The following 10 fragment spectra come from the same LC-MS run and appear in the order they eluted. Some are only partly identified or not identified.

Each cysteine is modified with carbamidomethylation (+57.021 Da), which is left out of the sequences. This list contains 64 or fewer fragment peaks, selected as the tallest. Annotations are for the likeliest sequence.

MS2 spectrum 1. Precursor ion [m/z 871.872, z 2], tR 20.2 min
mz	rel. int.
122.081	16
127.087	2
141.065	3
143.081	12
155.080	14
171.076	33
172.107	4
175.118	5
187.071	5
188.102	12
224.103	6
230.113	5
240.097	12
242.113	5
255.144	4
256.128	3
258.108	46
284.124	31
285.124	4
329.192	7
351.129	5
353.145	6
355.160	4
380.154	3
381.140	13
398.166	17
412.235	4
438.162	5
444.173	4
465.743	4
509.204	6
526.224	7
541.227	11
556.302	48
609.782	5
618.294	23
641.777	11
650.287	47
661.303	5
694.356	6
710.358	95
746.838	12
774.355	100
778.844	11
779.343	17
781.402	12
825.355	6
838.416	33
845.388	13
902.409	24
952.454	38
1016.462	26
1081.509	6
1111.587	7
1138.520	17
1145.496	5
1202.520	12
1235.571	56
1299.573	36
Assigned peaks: y1 +R (175.12) | y3 +GP (329.19) | y6 +GQM[Oxidation] (661.30) | y7 +P[Oxidation] (774.36) | y8 +A (845.39) | y9 +G (902.41) | y10 +N (1016.46) | y11 +E (1145.50) | y12 +G (1202.52) | y13 +P (1299.57) | y13++ (650.29) | y16++ +P[Oxidation]GS (778.84) | b2 +GE (187.07) | b5 +P[Oxidation]GS (444.17) | b6 +P (541.23) | y2-NH3 (255.14) | y7-CH4SO (710.36) | y9-CH4SO (838.42) | y10-CH4SO (952.45) | y12-CH4SO (1138.52) | y13-CH4SO (1235.57) | y13-CH4SO++ (618.29) | y13-NH3++ (641.78) | y16-CH4SO++ (746.84) | internal GSP-H2O (224.10) | internal P[Oxidation]GS-H2O (240.10) | internal GSP (242.11) | internal P[Oxidation]GS (258.11) | internal PGE (284.12) | internal P[Oxidation]GSP (355.16) | internal PGEN (398.17) | internal PGENGA (526.22) | y16++ isotope (779.34)
Rank 1: GEP[Oxidation]GSPGENGAP[Oxidation]GQM[Oxidation]GPR (prob. 0.60)

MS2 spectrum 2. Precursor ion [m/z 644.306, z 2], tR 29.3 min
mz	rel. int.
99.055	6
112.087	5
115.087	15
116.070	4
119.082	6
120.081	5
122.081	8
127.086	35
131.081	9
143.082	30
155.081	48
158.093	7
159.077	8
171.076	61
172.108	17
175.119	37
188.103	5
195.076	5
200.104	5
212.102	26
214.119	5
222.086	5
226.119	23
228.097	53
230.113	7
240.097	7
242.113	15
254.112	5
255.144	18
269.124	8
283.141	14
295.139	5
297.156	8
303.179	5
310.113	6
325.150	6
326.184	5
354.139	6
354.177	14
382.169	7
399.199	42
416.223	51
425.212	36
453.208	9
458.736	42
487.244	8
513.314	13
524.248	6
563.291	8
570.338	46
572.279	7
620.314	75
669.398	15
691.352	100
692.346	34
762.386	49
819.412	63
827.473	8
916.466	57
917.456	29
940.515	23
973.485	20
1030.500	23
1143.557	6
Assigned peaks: y1 +R (175.12) | y3 +GA (303.18) | y4 +P[Oxidation] (416.22) | y5 +F (563.29) | y6 +G (620.31) | y7 +A (691.35) | y8 +A (762.39) | y9 +G (819.41) | y10 +P (916.47) | y10++ (458.74) | y11 +G (973.49) | y11++ (487.24) | y12 +G (1030.50) | y13 +P[Oxidation] (1143.56) | y13++ (572.28) | y1-NH3 (158.09) | y4-NH3 (399.20) | b3-H2O (240.10) | b5-H2O (354.14) | a3 (230.11) | internal AA-CO (115.09) | internal GP-CO (127.09) | internal AA (143.08) | internal GP (155.08) | internal P[Oxidation]G (171.08) | internal GAA (200.10) | internal GGP (212.10) | internal PGA (226.12) | internal P[Oxidation]GG (228.10) | internal P[Oxidation]GA (242.11) | internal GGPG (269.12) | internal GPGA (283.14) | internal PGAA (297.16) | internal P[Oxidation]GGP (325.15) | internal PGAAG (354.18) | internal P[Oxidation]GGPG (382.17) | internal P[Oxidation]GGPGA (453.21) | imm R-NH3 (112.09) | imm F (120.08)
Rank 1: GSP[Oxidation]GGPGAAGFP[Oxidation]GAR (prob. 0.75)

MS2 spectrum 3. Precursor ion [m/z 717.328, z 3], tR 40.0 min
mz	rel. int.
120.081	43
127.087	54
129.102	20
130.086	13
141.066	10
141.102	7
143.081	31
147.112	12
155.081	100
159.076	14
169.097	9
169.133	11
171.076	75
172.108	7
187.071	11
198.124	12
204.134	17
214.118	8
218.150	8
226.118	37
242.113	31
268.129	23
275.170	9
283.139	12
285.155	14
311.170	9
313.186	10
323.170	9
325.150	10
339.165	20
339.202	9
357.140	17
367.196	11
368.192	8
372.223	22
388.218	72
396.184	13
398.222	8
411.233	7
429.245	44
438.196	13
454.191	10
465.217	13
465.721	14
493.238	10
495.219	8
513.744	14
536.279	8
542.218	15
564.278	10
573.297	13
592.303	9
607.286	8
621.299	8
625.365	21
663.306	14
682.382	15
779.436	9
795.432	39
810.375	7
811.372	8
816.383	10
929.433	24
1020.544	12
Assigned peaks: y1 +K (147.11) | y2 +A (218.15) | y3 +G (275.17) | y4 +P[Oxidation] (388.22) | y6 +GQ (573.30) | y9 +GAD (816.38) | y10 +P[Oxidation] (929.43) | y10++ (465.22) | y11++ +P (513.74) | b2 +GE (187.07) | b4 +P[Oxidation]G (357.14) | b5 +P (454.19) | y1-H2O (129.10) | y1-NH3 (130.09) | a2 (159.08) | internal GPA (226.12) | internal P[Oxidation]GA (242.11) | internal P[Oxidation]GP (268.13) | internal GPAG (283.14) | internal GPP[Oxidation]G (325.15) | internal P[Oxidation]GPA (339.17) | internal P[Oxidation]GPAG (396.18) | internal P[Oxidation]GPP[Oxidation]G (438.20) | internal PP[Oxidation]GPAG (493.24) | internal P[Oxidation]GADGQ (542.22) | imm F (120.08) | y10++ isotope (465.72)
Rank 1: GEP[Oxidation]GPP[Oxidation]GPAGFAGPP[Oxidation]GADGQP[Oxidation]GAK (prob. 0.35)

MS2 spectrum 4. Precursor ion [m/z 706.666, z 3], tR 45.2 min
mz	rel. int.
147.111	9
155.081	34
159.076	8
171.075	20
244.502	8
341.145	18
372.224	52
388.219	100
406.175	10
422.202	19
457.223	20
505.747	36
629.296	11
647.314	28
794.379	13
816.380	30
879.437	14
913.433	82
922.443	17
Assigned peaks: y1 +K (147.11) | y4 +P[Oxidation]GA (388.22) | y9 (816.38) | y10 +P (913.43) | y10++ (457.22) | y11++ +P (505.75) | b4 (341.15) | a2 (159.08) | internal PG (155.08) | internal P[Oxidation]G (171.08) | internal PGPP[Oxidation]G (422.20)
Rank 1: GEPGPP[Oxidation]GPAGFAGPPGADGQP[Oxidation]GAK (prob. 0.30)

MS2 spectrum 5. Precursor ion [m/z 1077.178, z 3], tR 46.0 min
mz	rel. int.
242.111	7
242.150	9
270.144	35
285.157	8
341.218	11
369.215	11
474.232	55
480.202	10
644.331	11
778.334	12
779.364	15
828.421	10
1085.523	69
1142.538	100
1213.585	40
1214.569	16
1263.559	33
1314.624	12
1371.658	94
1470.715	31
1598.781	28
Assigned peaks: y4 (474.23) | y6 +GL (644.33) | y8 +PS (828.42) | y11 +P[Oxidation]SG (1085.52) | y12 +G (1142.54) | y13 +A (1213.59) | y14 +T (1314.62) | y15 +G (1371.66) | y16 +V (1470.72) | y18 +GA (1598.78) | b3 +GPS (242.11) | b9 (778.33) | b14 (1263.56) | y5-H2O++ (285.16) | internal P[Oxidation]GV (270.14) | internal P[Oxidation]GVV (369.22)
Rank 1: GPSGPP[Oxidation]GPDGNKGEP[Oxidation]GVVGAVGTAGP[Oxidation]SGPSGLP[Oxidation]GER (prob. 0.30)

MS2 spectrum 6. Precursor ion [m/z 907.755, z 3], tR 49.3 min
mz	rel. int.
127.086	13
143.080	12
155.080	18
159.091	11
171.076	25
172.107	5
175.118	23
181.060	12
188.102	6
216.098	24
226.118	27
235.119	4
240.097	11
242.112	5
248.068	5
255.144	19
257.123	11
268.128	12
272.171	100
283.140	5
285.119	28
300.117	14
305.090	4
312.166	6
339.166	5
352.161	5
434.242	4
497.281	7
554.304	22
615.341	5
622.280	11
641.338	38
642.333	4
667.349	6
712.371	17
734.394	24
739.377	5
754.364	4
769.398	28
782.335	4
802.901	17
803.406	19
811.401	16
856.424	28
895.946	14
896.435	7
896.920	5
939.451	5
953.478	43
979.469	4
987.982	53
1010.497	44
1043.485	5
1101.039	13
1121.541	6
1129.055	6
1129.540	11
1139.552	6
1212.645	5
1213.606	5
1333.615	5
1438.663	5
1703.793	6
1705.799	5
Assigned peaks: y1 +R (175.12) | y2 +P (272.17) | y5 +PAG (497.28) | y6 +G (554.30) | y7 +S (641.34) | y8 +A (712.37) | y9 +G (769.40) | y10 +S (856.42) | y11 +P (953.48) | y12 +G (1010.50) | y2-NH3 (255.14) | y3-NH3 (312.17) | internal GP-CO (127.09) | internal P[Oxidation]G-CO (143.08) | internal GP (155.08) | internal P[Oxidation]G (171.08) | internal SGA (216.10) | internal GPA (226.12) | internal GPS (242.11) | internal GPP[Oxidation] (268.13) | internal QGP (283.14) | internal P[Oxidation]GE (300.12)
Rank 1: GFSGLQGPP[Oxidation]GP[Oxidation]P[Oxidation]GSP[Oxidation]GEQGPSGASGPAGPR (prob. 0.25) or GFSGLQGP[Oxidation]P[Oxidation]GPP[Oxidation]GSP[Oxidation]GEQGPSGASGPAGPR (prob. 0.10)

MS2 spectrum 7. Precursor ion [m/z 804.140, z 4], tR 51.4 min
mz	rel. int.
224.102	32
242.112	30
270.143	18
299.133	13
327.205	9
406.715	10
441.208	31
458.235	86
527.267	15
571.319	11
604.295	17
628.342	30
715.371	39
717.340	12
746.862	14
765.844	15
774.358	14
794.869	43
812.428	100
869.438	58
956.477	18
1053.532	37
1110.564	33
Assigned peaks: y4 (458.24) | y5 +L (571.32) | y6 +G (628.34) | y7 +S (715.37) | y8 +P (812.43) | y8++ (406.72) | y9 +G (869.44) | y10 +S (956.48) | y11 +P (1053.53) | y11++ (527.27) | y12 +G (1110.56) | b3 +GPS (242.11) | b4 +G (299.13) | y4-NH3 (441.21) | y17-NH3++ (746.86) | b3-H2O (224.10) | b17-H2O++ (765.84) | internal P[Oxidation]GV (270.14)
Rank 1: GPSGP[Oxidation]P[Oxidation]GPDGNKGEP[Oxidation]GVVGAVGTAGPSGPSGLPGER (prob. 0.15) or GPSGPP[Oxidation]GP[Oxidation]DGNKGEP[Oxidation]GVVGAVGTAGPSGPSGLPGER (prob. 0.15)

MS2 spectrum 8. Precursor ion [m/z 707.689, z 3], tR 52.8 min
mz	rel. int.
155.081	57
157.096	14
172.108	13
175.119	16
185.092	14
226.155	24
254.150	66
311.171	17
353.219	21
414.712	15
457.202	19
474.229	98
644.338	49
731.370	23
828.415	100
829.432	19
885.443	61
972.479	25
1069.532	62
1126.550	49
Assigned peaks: y1 +R (175.12) | y4 +P[Oxidation]GE (474.23) | y6 +GL (644.34) | y7 +S (731.37) | y8 +P (828.42) | y8++ (414.71) | y9 +G (885.44) | y10 +S (972.48) | y11 +P (1069.53) | y12 +G (1126.55) | y4-NH3 (457.20) | internal PG (155.08) | internal GV (157.10) | internal PS (185.09) | internal PGV (254.15) | internal PGVV (353.22)
Rank 1: GEPGVVGAVGTAGPSGPSGLP[Oxidation]GER (prob. 0.40)

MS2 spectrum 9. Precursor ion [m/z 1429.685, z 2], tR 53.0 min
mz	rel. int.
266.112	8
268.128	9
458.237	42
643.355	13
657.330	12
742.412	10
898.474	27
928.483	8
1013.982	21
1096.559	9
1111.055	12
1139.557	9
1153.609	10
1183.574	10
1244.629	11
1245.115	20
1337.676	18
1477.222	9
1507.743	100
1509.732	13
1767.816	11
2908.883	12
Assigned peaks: y4 (458.24) | y6 +GK (643.36) | y7 +V (742.41) | y9 +GE (928.48) | y11 +PA (1096.56) | y12 +G (1153.61) | y14 +PS (1337.68) | y16 +P[Oxidation]G (1507.74) | internal GPP[Oxidation] (268.13)
Rank 1: GEQGPP[Oxidation]GPP[Oxidation]GFQGLP[Oxidation]GPSGPAGEVGKPGER (prob. 0.30)

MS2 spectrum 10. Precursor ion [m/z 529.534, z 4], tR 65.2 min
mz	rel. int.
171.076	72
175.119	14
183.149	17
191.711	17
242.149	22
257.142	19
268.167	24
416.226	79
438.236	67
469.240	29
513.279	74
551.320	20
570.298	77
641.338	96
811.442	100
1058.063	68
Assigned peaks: y1 +R (175.12) | y4 +P[Oxidation]GA (416.23) | y5 +P (513.28) | y5++ (257.14) | y6 +G (570.30) | y7 +A (641.34) | y9 +GI (811.44) | parent++ (1058.06) | internal P[Oxidation]G (171.08) | internal GIA (242.15) | internal GPL (268.17) | internal P[Oxidation]GPLG (438.24) | internal P[Oxidation]GVAGA (469.24) | internal P[Oxidation]GPLGI (551.32)
Rank 1: GLP[Oxidation]GVAGAVGEP[Oxidation]GPLGIAGPP[Oxidation]GAR (prob. 0.35)

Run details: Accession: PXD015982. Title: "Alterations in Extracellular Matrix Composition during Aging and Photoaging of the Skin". This one is from Homo sapiens. Experimental condition: material: skin, forearm (sun-exposed); extract: insoluble ECM fraction (CNBr digest). The peptides result from digestion with trypsin. Analysis was carried out on LTQ Orbitrap Velos.